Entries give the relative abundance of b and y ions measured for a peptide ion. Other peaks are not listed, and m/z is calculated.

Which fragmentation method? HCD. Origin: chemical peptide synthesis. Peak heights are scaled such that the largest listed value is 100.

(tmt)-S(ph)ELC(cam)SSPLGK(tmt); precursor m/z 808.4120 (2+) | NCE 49
(376.276 58%) [y1]
(397.169 28%) [b1]
(433.297 100%) [y2]
(546.381 18%) [y3]
(643.434 44%) [y4]
(730.466 10%) [y5]

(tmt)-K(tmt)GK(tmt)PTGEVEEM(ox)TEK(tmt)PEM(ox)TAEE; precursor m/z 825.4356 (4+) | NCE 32
(148.060 4%) [y1]
(277.103 4%) [y2]
(449.188 3%) [y4]
(462.629 2%) [b7+++]
(501.357 2%) [b3++]
(538.666 6%) [b9+++]
(581.680 12%) [b10+++]
(630.692 12%) [b11+++]
(664.374 7%) [b12+++]
(693.440 5%) [b7++]
(707.389 8%) [b13+++]
(742.974 3%) [b8++]
(807.495 11%) [b9++]
(822.319 10%) [y7]
(826.475 100%) [b14+++]
(872.016 9%) [b10++]
(901.840 15%) [b16+++]
(945.534 7%) [b11++]
(950.852 8%) [b17+++]
(984.534 5%) [b18+++]
(1008.213 5%) [b19+++]
(1051.227 3%) [b20+++]
(1060.579 4%) [b13++]
(1179.576 4%) [y8]

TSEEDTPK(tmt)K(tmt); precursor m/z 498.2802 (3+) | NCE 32
(189.087 33%) [b2]
(318.130 6%) [b3]
(367.270 6%) [y2++]
(376.276 19%) [y1]
(415.797 100%) [y3++]
(466.321 68%) [y4++]
(523.834 59%) [y5++]
(588.355 60%) [y6++]
(652.877 55%) [y7++]
(696.393 18%) [y8++]

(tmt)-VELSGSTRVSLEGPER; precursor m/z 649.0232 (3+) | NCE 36
(175.119 67%) [y1]
(329.239 17%) [b1]
(458.236 75%) [y4]
(530.303 25%) [b8++]
(571.365 17%) [b3]
(587.278 17%) [y5]
(623.354 17%) [b10++]
(658.397 17%) [b4]
(679.896 17%) [b11++]
(687.852 8%) [y13++]
(700.362 17%) [y6]
(715.419 17%) [b5]
(744.417 100%) [b12++]
(772.928 67%) [b13++]
(787.394 42%) [y7]
(802.451 17%) [b6]
(808.916 33%) [y15++]
(885.975 58%) [b15++]
(886.463 83%) [y8]
(1042.564 17%) [y9]

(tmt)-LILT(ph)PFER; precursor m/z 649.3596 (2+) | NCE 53
(175.119 62%) [y1]
(304.162 9%) [y2]
(343.254 100%) [b1]
(451.230 3%) [y3]
(456.338 60%) [b2]
(548.283 21%) [y4]
(569.422 16%) [b3]

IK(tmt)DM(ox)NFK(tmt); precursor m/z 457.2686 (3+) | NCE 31
(236.178 2%) [b2++]
(262.176 3%) [y2++]
(293.692 15%) [b3++]
(367.209 7%) [b4++]
(376.276 100%) [y1]
(392.715 4%) [y4++]
(471.349 21%) [b2]
(497.765 2%) [b6++]
(523.344 59%) [y2]
(586.376 38%) [b3]
(628.857 10%) [y6++]
(637.387 42%) [y3]
(733.412 5%) [b4]
(847.455 2%) [b5]

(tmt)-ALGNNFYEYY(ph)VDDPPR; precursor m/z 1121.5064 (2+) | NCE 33
(175.119 12%) [y1]
(272.172 1%) [y2]
(301.207 6%) [b1]
(369.224 100%) [y3]
(414.291 5%) [b2]
(471.313 2%) [b3]
(484.251 5%) [y4]
(585.356 3%) [b4]
(699.399 3%) [b5]
(846.467 4%) [b6]
(1009.530 3%) [b7]
(1104.440 1%) [y8]
(1138.573 4%) [b8]
(1301.636 2%) [b9]
(1544.666 1%) [b10]
(1758.761 2%) [b12]
(1873.788 8%) [b13]

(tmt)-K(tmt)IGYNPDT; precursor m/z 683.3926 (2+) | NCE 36
(120.066 2%) [y1]
(235.092 6%) [y2]
(332.145 35%) [y3]
(446.188 3%) [y4]
(460.802 32%) [b4++]
(517.824 100%) [b5++]
(566.350 18%) [b6++]
(587.428 22%) [b1]
(623.863 79%) [b7++]
(700.512 8%) [b2]
(757.534 11%) [b3]
(920.597 10%) [b4]
(1034.640 34%) [b5]

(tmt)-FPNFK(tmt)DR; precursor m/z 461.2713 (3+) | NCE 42
(175.119 100%) [y1]
(290.146 6%) [y2]
(324.206 1%) [y3++]
(377.239 90%) [b1]
(397.740 3%) [y4++]
(454.761 3%) [y5++]
(474.291 3%) [b2]
(503.288 42%) [y6++]
(546.834 3%) [b5++]
(588.334 18%) [b3]
(604.347 9%) [b6++]
(647.404 2%) [y3]
(735.403 5%) [b4]
(794.472 1%) [y4]
(908.515 2%) [y5]
(1005.568 7%) [y6]

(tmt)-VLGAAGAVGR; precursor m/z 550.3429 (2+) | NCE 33
(175.119 46%) [y1]
(232.140 8%) [y2]
(329.239 100%) [b1]
(331.209 4%) [y3]
(402.246 3%) [y4]
(442.323 36%) [b2]
(459.267 8%) [y5]
(499.344 11%) [b3]
(530.305 11%) [y6]
(570.381 17%) [b4]
(601.342 8%) [y7]
(641.418 12%) [b5]
(658.363 42%) [y8]
(698.440 21%) [b6]
(769.477 39%) [b7]
(771.447 66%) [y9]
(868.545 16%) [b8]
(925.567 9%) [b9]

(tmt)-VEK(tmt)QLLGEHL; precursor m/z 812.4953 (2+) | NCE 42
(269.161 100%) [y2]
(329.239 28%) [b1]
(455.225 19%) [y4]
(458.281 45%) [b2]
(528.845 70%) [b5++]
(568.309 10%) [y5]
(585.387 42%) [b6++]
(613.897 36%) [b7++]
(678.419 45%) [b8++]
(681.393 9%) [y6]
(746.948 6%) [b9++]
(815.539 21%) [b3]
(943.598 53%) [b4]
(1056.682 24%) [b5]
(1169.766 19%) [b6]
(1226.787 8%) [b7]
(1355.830 17%) [b8]

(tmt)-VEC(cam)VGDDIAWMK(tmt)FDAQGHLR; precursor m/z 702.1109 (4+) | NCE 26
(175.119 4%) [y1]
(288.203 4%) [y2]
(425.262 3%) [y3]
(458.281 5%) [b2]
(472.241 3%) [y8++]
(477.929 3%) [y10+++]
(482.283 6%) [y4]
(539.956 24%) [y11+++]
(563.635 12%) [y12+++]
(601.329 7%) [y13+++]
(618.312 19%) [b3]
(650.870 30%) [y9++]
(681.379 18%) [y6]
(697.021 4%) [y16+++]
(716.390 52%) [y10++]
(717.380 39%) [b4]
(774.402 7%) [b5]
(796.406 7%) [y7]
(809.430 100%) [y11++]
(844.948 89%) [y12++]
(889.429 5%) [b6]
(901.490 7%) [y13++]
(931.981 5%) [b12++]
(943.474 8%) [y8]
(959.004 7%) [y14++]
(1004.456 47%) [b7]
(1045.028 8%) [y16++]
(1117.540 11%) [b8]
(1188.577 14%) [b9]

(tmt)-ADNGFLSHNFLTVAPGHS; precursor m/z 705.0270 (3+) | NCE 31
(243.109 33%) [y2]
(300.130 8%) [y3]
(301.207 2%) [b1]
(397.183 100%) [y4]
(416.234 9%) [b2]
(468.220 26%) [y5]
(530.277 2%) [b3]
(536.275 19%) [b8++]
(567.289 5%) [y6]
(587.299 11%) [b4]
(590.299 7%) [y11++]
(593.296 74%) [b9++]
(633.815 3%) [y12++]
(666.830 60%) [b10++]
(668.336 14%) [y7]
(723.372 34%) [b11++]
(734.367 20%) [b5]
(773.896 17%) [b12++]
(781.420 9%) [y8]
(792.402 1%) [y15++]
(823.430 10%) [b13++]
(847.451 15%) [b6]
(858.949 23%) [b14++]
(928.489 6%) [y9]
(934.483 19%) [b7]
(935.986 4%) [b16++]
(1042.532 6%) [y10]
(1071.542 2%) [b8]